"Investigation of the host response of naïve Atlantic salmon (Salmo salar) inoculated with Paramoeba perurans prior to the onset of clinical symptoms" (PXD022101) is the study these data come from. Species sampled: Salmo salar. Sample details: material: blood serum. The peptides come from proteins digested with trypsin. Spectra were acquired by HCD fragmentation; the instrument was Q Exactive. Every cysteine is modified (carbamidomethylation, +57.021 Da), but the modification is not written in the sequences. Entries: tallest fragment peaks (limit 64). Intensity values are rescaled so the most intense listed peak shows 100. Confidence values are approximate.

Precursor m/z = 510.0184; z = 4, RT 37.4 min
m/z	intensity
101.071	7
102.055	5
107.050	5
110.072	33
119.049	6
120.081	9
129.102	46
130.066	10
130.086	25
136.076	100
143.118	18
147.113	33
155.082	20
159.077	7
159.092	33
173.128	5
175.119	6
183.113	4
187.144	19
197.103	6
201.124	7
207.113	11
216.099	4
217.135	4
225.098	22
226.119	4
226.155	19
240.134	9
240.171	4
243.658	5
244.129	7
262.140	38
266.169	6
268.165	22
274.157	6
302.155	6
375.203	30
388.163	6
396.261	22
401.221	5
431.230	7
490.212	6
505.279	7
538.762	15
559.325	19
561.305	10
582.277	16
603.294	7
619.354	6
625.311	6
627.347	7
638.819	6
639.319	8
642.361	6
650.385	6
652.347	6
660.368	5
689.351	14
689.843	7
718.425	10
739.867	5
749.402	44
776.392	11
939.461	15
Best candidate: KPGLYTTISHYSQWIDK
Est. probability: 0.99
Molecular formula: C95H141N23O27 | Theoretical neutral mass: 2036.0367 Da | Error: +3.8 ppm | Protein: trypsin (LOC101448046, M4V2E4) | Location: 199-215 | Species: Salmo salar | Stretches of unproven order: K1-P2, G3-L4, S12-Q13, W14-I15
Assigned peaks:
101.071	7	Q immonium
102.055	5	unknown
107.050	5	unknown
110.072	33	H immonium
119.049	6	unknown
120.081	9	unknown
129.102	46	y1-H2O
130.066	10	unknown
130.086	25	y1-NH3
136.076	100	Y immonium
143.118	18	unknown
147.113	33	y1
155.082	20	int(PG)
159.077	7	unknown
159.092	33	W immonium
173.128	5	int(IS-CO)
175.119	6	unknown
183.113	4	int(IS-H2O)
187.144	19	unknown
197.103	6	int(SH-CO)
201.124	7	int(IS)
207.113	11	unknown
216.099	4	int(SQ)
217.135	4	unknown
225.098	22	int(SH)
226.119	4	unknown
226.155	19	b2
240.134	9	unknown
240.171	4	unknown
243.658	5	unknown
244.129	7	y2-H2O
262.140	38	y2
266.169	6	unknown
268.165	22	int(PGL)
274.157	6	unknown
302.155	6	unknown
375.203	30	unknown
388.163	6	int(SHY)
396.261	22	b4
401.221	5	unknown
431.230	7	int(PGLY)
490.212	6	unknown
505.279	7	unknown
538.762	15	y8 2+
559.325	19	b5
561.305	10	y4
582.277	16	y9 2+
603.294	7	unknown
619.354	6	unknown
625.311	6	unknown
627.347	7	unknown
638.819	6	y10 2+
639.319	8	y10 2+ M+1
642.361	6	b6-H2O
650.385	6	unknown
652.347	6	unknown
660.368	5	b6
689.351	14	unknown
689.843	7	unknown
718.425	10	unknown
739.867	5	y12 2+
749.402	44	unknown
776.392	11	y6
939.461	15	y7